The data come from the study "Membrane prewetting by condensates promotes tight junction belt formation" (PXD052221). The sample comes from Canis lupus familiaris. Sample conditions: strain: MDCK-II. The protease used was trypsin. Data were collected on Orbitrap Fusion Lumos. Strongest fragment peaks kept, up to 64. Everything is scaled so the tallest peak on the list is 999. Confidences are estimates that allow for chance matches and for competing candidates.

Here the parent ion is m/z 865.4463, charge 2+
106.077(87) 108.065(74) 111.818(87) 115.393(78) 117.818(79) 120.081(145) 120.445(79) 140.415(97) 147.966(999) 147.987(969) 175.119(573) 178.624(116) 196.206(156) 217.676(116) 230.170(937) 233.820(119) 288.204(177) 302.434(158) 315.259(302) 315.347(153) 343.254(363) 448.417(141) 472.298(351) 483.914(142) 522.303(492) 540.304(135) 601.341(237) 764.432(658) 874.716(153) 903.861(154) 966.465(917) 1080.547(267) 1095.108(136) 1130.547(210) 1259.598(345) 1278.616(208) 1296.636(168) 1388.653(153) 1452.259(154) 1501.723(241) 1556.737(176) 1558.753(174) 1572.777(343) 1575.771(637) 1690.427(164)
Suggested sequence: [TMT6plex]-LEESYDLESFLR, 0.99
Chemical formula: C75[13C]4H121N16[15N]O26
Theoretical neutral mass: 1728.8773 Da
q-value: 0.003
Source protein: Serpin B8 (SERPINB8, A0A8C0NEL7)
Residues: 340-351
Species: Canis lupus
Peaks accounted for: 175.12 (y1), 288.20 (y2), 522.30 (y4), 764.43 (y6), 343.25 (b1), 472.30 (b2), 601.34 (b3), 966.47 (b6), 315.26 (a1), 120.08 (imm. F), 230.17 (cleaved tag)